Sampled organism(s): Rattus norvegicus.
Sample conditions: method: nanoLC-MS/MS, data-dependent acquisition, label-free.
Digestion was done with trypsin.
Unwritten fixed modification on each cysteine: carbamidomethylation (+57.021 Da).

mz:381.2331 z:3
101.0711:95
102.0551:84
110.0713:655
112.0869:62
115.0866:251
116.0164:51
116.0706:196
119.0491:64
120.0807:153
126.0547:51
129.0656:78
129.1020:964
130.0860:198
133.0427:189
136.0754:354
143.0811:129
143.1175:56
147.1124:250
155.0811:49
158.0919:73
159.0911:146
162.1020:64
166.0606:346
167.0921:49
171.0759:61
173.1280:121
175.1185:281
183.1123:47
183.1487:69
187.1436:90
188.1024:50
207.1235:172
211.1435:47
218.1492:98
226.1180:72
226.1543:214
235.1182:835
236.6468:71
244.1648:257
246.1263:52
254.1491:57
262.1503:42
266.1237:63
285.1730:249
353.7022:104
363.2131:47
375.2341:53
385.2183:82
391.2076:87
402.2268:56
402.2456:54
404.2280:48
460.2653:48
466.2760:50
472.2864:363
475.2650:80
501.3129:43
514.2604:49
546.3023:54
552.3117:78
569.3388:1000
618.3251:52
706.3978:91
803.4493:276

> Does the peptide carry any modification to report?
No, there is none to report.

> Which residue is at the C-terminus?
R (arginine).

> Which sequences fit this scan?
IPKPHPPLSR (confident)

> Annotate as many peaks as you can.
569.34 y5
110.07 imm. H
472.29 y4
175.12 y1
803.45 y7
285.17 y5^2+
353.70 y6^2+
706.40 y6
552.31 y5-NH3
158.09 y1-NH3
236.65 y4^2+
183.15 a2
112.09 imm. R-NH3
402.23 y7^2+
375.23 y3
466.28 y8^2+
460.27 int(PKPH)
211.14 b2
363.21 int(KPH)
262.15 y2

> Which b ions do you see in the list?
b2.

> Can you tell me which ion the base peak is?
The peak at m/z 569.3388 comes from y5, that is, the last 5 residues (PPLSR), charge 1+.